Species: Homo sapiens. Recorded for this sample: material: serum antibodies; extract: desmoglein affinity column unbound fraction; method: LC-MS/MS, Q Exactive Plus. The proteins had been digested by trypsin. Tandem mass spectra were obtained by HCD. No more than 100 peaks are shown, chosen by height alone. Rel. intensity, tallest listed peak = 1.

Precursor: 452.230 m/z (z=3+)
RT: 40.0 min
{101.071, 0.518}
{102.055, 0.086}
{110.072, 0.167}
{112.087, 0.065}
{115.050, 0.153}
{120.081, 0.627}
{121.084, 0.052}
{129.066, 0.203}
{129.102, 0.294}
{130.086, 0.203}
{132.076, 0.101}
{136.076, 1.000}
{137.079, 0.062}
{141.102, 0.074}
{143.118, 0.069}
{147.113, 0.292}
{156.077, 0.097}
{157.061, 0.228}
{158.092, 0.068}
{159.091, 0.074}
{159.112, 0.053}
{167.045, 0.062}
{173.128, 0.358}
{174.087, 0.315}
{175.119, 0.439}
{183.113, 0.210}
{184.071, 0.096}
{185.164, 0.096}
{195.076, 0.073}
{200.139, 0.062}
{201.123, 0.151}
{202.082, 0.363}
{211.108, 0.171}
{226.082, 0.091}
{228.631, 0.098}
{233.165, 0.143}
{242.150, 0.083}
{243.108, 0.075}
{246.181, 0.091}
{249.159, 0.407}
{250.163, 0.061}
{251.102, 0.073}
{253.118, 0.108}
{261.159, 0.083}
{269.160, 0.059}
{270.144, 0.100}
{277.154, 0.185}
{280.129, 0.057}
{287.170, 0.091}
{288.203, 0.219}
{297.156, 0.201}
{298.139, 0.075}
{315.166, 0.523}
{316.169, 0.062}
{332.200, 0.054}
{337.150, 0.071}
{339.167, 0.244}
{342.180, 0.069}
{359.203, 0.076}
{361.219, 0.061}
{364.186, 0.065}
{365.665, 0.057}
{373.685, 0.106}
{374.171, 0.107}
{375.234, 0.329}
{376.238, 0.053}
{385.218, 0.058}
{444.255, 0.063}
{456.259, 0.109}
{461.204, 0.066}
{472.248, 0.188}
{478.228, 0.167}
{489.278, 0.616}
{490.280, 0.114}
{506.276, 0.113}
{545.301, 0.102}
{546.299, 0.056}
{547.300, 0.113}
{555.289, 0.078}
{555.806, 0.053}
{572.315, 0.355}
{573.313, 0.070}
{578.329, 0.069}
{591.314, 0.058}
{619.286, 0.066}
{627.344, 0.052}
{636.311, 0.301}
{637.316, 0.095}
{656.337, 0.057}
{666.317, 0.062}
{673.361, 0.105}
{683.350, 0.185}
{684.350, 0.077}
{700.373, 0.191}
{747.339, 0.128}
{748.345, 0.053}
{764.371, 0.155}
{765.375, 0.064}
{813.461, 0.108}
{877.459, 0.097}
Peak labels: y1 (175.119), y2 (288.203), y3 (375.234), y4 (489.278), y5 (636.311), y6 (764.371), y7 (877.459), b2 (202.082), b3 (315.166), b4 (478.228), b5 (591.314), y1-NH3 (158.092), y4-NH3 (472.248), y5-CH4SO (572.315), y5-NH3 (619.286), y6-CH4SO (700.373), y6-NH3 (747.339), y6-H2O^2 (373.685), y7-CH4SO (813.461), b2-H2O (184.071), b3-H2O (297.156), b3-NH3 (298.139), b4-NH3 (461.204), a2 (174.087), a3 (287.170), int(SLY) (364.186), imm Q (101.071), imm R-NH3 (112.087), imm Y (136.076), imm Y M+1 (137.079), b3 M+1 (316.169), y3 M+1 (376.238), y4 M+1 (490.280), y5-CH4SO M+1 (573.313), y5 M+1 (637.316), y6-NH3 M+1 (748.345), y6 M+1 (765.375)
Interpretation: NSLYLQM[+15.9949]NSLR
ID confidence: 99%
Modifications: oxidation on M7
Theoretical neutral mass: 1353.6711 Da
Share of listed intensity explained: 49%
Order not fixed by the main ion series: N1-S2